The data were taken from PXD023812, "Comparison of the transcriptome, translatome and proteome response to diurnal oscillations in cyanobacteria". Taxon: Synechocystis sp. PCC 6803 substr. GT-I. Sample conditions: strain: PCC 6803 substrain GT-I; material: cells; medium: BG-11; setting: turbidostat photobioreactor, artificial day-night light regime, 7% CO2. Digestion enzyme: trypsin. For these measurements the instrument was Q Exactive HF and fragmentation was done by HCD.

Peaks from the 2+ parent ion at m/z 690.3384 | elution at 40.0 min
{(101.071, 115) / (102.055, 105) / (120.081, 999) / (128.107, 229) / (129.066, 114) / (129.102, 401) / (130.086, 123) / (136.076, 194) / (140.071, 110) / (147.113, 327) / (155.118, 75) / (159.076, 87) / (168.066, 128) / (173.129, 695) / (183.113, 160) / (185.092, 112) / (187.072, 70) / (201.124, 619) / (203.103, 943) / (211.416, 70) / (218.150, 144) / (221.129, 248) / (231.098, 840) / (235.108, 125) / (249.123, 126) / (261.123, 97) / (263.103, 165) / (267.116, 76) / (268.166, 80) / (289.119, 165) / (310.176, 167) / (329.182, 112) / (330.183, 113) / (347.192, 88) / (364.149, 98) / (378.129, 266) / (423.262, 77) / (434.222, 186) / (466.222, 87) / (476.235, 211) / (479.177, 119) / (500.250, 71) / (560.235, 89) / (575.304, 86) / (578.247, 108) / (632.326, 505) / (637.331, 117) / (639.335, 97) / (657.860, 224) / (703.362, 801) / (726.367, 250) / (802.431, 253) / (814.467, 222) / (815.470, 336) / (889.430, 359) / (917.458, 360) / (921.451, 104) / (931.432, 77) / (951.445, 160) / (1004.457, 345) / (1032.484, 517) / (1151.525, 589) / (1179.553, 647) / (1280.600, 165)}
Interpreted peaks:
int AG-CO 101.071
E immonium 102.055
F immonium 120.081
int AG 129.066
y1-H2O+ 129.102
y1-NH3+ 130.086
y1+ 147.113
a2+ 173.129
b2-H2O+ 183.113
b2+ 201.124
y2+ 218.150
int TF-CO 221.129
int FD-CO 235.108
int TF 249.123
int FD 263.103
y3-H2O+ 329.182
b3-H2O+ 330.183
y3+ 347.192
int TFD 364.149
int FDD 378.129
y4+ 476.235
int TFDD 479.177
b5-H2O+ 560.235
y5+ 575.304
b5+ 578.247
y6+ 632.326
y7+ 703.362
y8+ 802.431
y9+ 917.458
y10+ 1032.484
y11+ 1179.553
y12+ 1280.600
Peptide call: VTFDDVAGVEEAK (confidence 0.99)
Calculated mass: 1378.6616 Da; Precursor error: +0.5 ppm; Explained intensity: 57%; Cleavages seen: 12 of 12; Species: Synechocystis sp.; Observed mass: 1378.662 Da
Probable second peptide in the scan: TEFDYSSEIYK (2+, m/z 691.31): b2+ 231.098, y2+ 310.176, y3+ 423.262, y5+ 639.335, y6+ 726.367, y7+ 889.430, y8+ 1004.457, y9+ 1151.525